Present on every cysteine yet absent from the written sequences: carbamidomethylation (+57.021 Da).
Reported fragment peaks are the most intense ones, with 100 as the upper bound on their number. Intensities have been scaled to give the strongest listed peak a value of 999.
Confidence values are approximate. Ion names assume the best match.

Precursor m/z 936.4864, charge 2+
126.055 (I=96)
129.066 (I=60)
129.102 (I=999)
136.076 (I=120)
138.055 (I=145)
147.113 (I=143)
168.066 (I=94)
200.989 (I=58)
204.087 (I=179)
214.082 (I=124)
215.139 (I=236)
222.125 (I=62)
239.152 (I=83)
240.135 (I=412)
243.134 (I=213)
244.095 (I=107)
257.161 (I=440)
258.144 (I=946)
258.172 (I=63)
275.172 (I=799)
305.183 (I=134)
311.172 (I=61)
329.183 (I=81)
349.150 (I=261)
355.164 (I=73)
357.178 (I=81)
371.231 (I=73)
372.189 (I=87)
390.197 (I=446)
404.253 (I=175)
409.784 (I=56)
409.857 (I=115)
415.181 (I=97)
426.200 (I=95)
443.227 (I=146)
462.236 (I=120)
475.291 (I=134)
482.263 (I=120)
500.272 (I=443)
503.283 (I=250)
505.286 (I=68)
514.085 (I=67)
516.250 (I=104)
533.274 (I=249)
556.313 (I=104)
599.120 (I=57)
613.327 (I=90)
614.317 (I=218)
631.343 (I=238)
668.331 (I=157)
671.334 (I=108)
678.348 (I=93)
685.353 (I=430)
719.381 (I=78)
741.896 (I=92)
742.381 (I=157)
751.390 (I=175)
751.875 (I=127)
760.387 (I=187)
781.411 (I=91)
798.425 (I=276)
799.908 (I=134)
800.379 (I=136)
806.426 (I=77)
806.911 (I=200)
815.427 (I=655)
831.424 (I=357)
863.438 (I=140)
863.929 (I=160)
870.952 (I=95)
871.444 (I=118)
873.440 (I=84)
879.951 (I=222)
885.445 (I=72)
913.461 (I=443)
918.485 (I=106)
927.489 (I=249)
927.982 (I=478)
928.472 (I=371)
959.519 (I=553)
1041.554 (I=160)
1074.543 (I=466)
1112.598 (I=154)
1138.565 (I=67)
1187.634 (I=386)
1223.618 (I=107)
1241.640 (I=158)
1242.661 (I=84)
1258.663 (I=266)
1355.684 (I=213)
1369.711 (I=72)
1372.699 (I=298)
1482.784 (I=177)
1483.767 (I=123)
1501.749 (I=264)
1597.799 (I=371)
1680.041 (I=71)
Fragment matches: {"147.113": "y1", "275.172": "y2", "831.424": "y7", "959.519": "y8", "1074.543": "y9", "1187.634": "y10", "1258.663": "y11", "1372.699": "y12", "1501.749": "y13", "751.390": "y13^2", "815.427": "y14^2", "879.951": "y15^2", "243.134": "b2", "371.231": "b3", "500.272": "b4", "614.317": "b5", "685.353": "b6", "798.425": "b7", "913.461": "b8", "1041.554": "b9", "1355.684": "b12", "678.348": "b12^2", "1597.799": "b14", "863.438": "b15^2", "129.102": "y1-H2O", "257.161": "y2-H2O", "258.144": "y2-NH3", "1241.640": "y11-NH3", "742.381": "y13-H2O^2", "806.426": "y14-H2O^2", "806.911": "y14-NH3^2", "870.952": "y15-H2O^2", "871.444": "y15-NH3^2", "482.263": "b4-H2O", "668.331": "b6-NH3", "781.411": "b7-NH3", "215.139": "a2", "927.489": "p-H2O^2", "927.982": "p-NH3^2", "244.095": "int(EN)", "372.189": "int(KEN)", "443.227": "int(KENA)"}
Peptide candidates:
#1 IEKENALDKGEQLEQK, 99%
Modified residues: none | Formula: C79H134N22O30 | Calculated monoisotopic mass: 1870.9636 Da | Share of listed intensity explained: 64% | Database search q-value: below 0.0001 | Neutral mass: 1870.958 Da | Order taken from the database: G10-Q12, L13-E14

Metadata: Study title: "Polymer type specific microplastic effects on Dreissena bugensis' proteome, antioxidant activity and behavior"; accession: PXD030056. The origin of the sample is Dreissena rostriformis bugensis. The digesting enzyme was trypsin. Instrument of acquisition: Q Exactive HF-X.